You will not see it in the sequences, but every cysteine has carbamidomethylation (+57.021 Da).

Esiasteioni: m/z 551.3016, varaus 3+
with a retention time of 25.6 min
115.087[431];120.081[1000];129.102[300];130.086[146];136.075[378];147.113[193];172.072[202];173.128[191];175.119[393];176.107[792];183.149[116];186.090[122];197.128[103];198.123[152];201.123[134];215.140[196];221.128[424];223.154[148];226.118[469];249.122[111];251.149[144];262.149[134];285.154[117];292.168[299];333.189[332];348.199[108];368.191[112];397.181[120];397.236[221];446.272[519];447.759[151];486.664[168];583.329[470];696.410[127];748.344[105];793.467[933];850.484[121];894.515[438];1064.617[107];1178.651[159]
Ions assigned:
120.081 → imm F
172.072 → int. NG
175.119 → y1
197.128 → int. IT-H2O
198.123 → int. PQ-CO
215.140 → int. IT
221.128 → a2
223.154 → int. LH-CO
226.118 → int. PQ
249.122 → b2
251.149 → int. LH
262.149 → y2
285.154 → int. NGI
292.168 → y5^2
333.189 → y3
397.181 → int. PQNG
397.236 → y7^2
446.272 → y4
447.759 → y8^2
583.329 → y5
696.410 → y6
793.467 → y7
894.515 → y8
1064.617 → y10
1178.651 → y11
Top candidate: FTPQNGITPLHIASR [near certain, 99%]
Modified residues: none
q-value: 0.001
Neutral mass: 1650.883 Da
Peptide ends: one end was not made by the enzyme

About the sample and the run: Cleaved with trypsin. Instrument and fragmentation method: Q Exactive HF, HCD.